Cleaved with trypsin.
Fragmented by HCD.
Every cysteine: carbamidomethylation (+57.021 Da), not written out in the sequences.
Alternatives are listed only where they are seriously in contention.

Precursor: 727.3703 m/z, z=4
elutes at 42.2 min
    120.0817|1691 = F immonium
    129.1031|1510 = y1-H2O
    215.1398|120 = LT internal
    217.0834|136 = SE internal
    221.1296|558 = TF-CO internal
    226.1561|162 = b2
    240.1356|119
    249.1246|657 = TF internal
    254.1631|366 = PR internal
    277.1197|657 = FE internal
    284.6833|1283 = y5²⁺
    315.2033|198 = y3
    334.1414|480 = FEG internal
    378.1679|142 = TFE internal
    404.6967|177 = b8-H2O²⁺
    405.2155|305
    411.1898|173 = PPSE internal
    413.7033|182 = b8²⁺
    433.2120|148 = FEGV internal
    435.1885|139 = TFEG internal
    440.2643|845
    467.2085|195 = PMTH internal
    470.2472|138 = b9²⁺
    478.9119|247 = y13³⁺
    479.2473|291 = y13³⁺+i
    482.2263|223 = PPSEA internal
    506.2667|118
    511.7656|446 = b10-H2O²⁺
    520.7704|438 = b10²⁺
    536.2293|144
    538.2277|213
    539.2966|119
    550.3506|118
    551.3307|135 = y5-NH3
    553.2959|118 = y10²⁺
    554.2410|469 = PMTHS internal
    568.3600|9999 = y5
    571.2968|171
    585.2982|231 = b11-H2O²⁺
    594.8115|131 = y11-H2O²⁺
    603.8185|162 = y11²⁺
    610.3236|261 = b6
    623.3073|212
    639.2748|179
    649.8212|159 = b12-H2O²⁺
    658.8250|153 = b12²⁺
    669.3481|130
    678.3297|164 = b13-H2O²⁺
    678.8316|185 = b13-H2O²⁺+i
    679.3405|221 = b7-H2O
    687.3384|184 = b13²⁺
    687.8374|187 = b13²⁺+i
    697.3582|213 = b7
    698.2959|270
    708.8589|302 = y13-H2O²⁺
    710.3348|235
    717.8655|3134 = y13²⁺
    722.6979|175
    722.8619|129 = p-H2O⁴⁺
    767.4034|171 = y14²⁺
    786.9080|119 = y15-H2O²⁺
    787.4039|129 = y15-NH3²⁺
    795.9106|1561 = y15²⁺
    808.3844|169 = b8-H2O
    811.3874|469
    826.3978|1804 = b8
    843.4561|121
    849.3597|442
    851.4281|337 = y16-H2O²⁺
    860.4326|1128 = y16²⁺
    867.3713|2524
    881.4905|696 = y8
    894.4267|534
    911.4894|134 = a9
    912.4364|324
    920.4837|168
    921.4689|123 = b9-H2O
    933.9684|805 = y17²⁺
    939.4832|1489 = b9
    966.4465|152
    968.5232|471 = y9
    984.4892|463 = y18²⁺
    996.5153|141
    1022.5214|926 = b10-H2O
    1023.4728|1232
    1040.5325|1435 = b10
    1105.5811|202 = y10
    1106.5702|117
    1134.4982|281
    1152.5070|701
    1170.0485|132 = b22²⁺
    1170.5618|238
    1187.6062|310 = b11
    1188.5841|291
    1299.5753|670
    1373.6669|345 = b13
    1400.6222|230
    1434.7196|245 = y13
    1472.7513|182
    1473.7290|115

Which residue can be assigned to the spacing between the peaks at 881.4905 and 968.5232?
Delta = 87.0327; match: serine (S) (residue mass 87.0320).

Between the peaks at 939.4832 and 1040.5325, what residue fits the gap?
Between the peaks lies a gap of 101.0493, matching threonine (T), for which the residue mass is 101.0477.

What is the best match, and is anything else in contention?
- KPPSEASELTFEGVPMTHSPTDPRPAK (99%)

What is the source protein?
Myosin light chain kinase 2, skeletal/cardiac muscle (MYLK2, Q9H1R3), residues 166 to 192.

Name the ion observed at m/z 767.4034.
The peak at m/z 767.4034 is assigned to y14²⁺, which represents the last 14 residues (VPMTHSPTDPRPAK), charge 2+.